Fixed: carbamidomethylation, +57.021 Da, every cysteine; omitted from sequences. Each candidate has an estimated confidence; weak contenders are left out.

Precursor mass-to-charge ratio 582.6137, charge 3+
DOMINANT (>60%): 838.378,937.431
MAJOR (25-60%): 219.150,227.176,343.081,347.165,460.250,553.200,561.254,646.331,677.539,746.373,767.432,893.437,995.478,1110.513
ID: VVGADGHDYSVWIGDR
Probability correct: 90%
Not ruled out: none
PTMs: none | Molecular formula: C77H112N22O25 | Mass error: +1.4 ppm | Explained intensity: 29% | Backbone bonds with an ion: 5 of 15 | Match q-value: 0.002 | Observed mass: 1744.819 Da | Order not fixed by the main ion series: V1-H7, Y9-V11, G14-R16
Fragment ions: y3 = 347.165; y4 = 460.250; y9 = 1110.513; y8 = 995.478; y5 = 646.331

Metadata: The study's record names Synechococcus sp. and Picosynechococcus sp. PCC 7002. Conditions of this sample: strain: PCC 7002; material: cells; medium: A+ medium, 37 °C, continuous light; treatment: biotin-phenol 2.5 mM 30 min then H2O2 10 mM 1 min (APEX2 labelling); extract: streptavidin enrichment of biotinylated proteins, on-bead trypsin digest. Enzyme used for proteolysis: trypsin. The mass spectrometer used for acquisition was Q Exactive HF-X. Where isotope peaks gave a fragment's charge, it was converted to its singly charged m/z.